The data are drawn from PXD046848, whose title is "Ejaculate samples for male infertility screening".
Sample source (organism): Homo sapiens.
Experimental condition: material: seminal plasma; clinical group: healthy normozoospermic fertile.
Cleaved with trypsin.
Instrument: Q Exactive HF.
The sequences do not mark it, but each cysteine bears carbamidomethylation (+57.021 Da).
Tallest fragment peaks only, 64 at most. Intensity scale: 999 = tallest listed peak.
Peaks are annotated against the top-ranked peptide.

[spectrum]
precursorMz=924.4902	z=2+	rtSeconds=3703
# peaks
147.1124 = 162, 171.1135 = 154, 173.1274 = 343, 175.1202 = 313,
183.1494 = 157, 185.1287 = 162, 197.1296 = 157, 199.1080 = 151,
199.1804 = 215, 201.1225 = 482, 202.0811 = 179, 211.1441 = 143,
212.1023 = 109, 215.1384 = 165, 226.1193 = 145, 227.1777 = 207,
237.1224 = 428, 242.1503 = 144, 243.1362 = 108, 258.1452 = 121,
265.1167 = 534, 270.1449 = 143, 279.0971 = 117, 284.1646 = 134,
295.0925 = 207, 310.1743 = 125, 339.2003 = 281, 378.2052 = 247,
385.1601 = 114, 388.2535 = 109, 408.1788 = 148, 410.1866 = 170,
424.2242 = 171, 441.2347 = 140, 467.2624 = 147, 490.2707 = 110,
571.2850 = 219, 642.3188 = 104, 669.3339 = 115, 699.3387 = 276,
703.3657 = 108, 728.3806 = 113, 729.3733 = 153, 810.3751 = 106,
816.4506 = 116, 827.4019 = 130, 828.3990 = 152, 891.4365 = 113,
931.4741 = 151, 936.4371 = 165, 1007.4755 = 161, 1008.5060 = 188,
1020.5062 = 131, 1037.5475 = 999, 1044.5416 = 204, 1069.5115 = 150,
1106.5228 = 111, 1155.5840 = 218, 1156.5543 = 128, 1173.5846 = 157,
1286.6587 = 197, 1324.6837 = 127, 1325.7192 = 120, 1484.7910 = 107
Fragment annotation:
m/z 147.1124: y1
m/z 388.2535: y3
m/z 703.3657: y6
m/z 816.4506: y7
m/z 931.4741: y8
m/z 1044.5416: y9
m/z 1173.5846: y10
m/z 1286.6587: y11
m/z 1484.7910: y13
m/z 201.1225: b2
m/z 258.1452: y2-NH3
m/z 1155.5840: y10-H2O
m/z 1156.5543: y10-NH3
m/z 173.1274: a2
m/z 441.2347: internal-PTLE
Suggested sequence: SIYPTLEIDIEGELQK
Match confidence: 0.99
Mods: none
Chemical formula: C83H134N18O29
Bond coverage: 10 of 15
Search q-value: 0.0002
Neutral mass: 1846.966 Da